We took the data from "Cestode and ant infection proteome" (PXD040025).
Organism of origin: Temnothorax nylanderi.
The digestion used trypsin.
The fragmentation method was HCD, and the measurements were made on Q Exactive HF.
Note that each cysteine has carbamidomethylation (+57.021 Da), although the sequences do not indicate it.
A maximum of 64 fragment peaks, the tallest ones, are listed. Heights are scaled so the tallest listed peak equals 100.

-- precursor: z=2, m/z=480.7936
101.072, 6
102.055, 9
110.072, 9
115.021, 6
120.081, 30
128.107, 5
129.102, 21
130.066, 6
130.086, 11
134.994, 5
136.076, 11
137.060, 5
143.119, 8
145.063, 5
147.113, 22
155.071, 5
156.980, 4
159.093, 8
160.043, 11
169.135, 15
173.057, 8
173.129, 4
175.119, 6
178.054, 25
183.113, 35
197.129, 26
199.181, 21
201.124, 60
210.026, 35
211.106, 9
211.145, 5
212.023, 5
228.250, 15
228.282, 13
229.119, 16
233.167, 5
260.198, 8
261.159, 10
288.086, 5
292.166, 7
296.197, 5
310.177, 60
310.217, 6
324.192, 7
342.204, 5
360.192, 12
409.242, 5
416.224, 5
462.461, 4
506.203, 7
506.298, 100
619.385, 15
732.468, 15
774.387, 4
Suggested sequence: EVLIPVYK (almost certain)
Mods: none | Share of listed intensity explained: 56% | Measured neutral mass: 959.573 Da
Peak annotations:
  102.055 a1
  129.102 y1-H2O
  130.086 y1-NH3
  136.076 imm. Y
  147.113 y1
  169.135 PV-CO internal
  197.129 PV internal
  201.124 a2
  211.106 b2-H2O
  211.145 IP internal
  229.119 b2
  292.166 y2-H2O
  310.177 y2
  324.192 b3-H2O
  342.204 b3
  360.192 PVY internal
  409.242 y3
  506.298 y4
  619.385 y5
  732.468 y6